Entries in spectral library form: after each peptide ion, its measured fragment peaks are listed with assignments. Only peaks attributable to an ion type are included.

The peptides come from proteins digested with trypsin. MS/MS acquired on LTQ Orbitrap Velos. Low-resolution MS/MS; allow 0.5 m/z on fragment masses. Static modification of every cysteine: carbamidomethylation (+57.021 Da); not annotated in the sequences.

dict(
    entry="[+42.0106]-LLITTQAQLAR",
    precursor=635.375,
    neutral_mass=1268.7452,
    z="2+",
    data={269.14: (23, "b2"), 359.22: (25, "y3"), 382.25: (24, "b3"), 487.28: (22, "y4"), 558.35: (34, "y5"), 686.34: (24, "y6"), 783.44: (25, "b7"), 787.37: (28, "y7"), 888.42: (100, "y8"), 911.43: (35, "b8"), 1001.51: (45, "y9"), 1024.53: (36, "b9"), 1095.54: (22, "b10")}
)
Match probability: 85%